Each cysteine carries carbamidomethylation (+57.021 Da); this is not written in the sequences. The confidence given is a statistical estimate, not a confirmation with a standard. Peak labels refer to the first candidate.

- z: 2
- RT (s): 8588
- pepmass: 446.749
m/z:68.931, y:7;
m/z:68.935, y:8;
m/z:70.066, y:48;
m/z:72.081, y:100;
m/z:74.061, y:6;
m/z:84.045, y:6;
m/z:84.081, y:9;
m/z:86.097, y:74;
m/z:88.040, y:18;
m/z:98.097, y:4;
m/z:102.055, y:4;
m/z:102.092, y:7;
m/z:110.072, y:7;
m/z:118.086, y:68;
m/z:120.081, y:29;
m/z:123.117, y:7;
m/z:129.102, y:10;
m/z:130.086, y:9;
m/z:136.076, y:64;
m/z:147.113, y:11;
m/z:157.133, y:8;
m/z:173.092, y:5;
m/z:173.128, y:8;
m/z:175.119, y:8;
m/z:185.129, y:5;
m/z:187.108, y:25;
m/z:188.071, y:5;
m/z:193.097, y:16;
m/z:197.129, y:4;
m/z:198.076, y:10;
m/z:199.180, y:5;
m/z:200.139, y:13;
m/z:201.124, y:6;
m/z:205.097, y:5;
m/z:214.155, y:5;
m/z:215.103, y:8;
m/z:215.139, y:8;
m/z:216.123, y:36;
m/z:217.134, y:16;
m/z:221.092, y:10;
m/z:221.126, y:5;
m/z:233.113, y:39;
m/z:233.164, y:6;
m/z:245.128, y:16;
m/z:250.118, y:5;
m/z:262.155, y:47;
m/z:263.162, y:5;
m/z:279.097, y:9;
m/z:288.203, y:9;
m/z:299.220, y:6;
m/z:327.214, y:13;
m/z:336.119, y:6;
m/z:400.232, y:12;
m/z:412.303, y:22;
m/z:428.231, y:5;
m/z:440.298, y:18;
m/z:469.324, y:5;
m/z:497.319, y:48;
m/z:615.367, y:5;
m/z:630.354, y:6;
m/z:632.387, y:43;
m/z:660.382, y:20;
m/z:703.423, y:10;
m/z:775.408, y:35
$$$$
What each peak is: imm. V (72.081) | imm. L/I (86.097) | imm. D (88.040) | y1 (118.086) | imm. Y (136.076) | int(GY-CO) (193.097) | y2-H2O (215.103) | int(GY) (221.092) | y2 (233.113) | int(YD) (279.097) | a3 (299.220) | b3 (327.214) | int(GYD) (336.119) | a4 (412.303) | b4 (440.298) | a5 (469.324) | b5 (497.319) | a6 (632.387) | b6 (660.382) | b7 (775.408)
Likeliest peptide: RGLIGYDV, near certain
Chemical formula: C40H65N11O12
Calculated mass: 891.4814 Da
Share of listed intensity explained: 57%
Bonds covered: 5 of 7
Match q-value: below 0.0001
Protein's organism: Danio rerio
Neutral mass: 891.483 Da
Residues the ladder does not order: R1-L3

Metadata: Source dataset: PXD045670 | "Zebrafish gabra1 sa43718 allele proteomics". Source species: Danio rerio. Sample details: material: whole brain homogenate. Digestion enzyme: trypsin. Mass spectrometer: Q Exactive.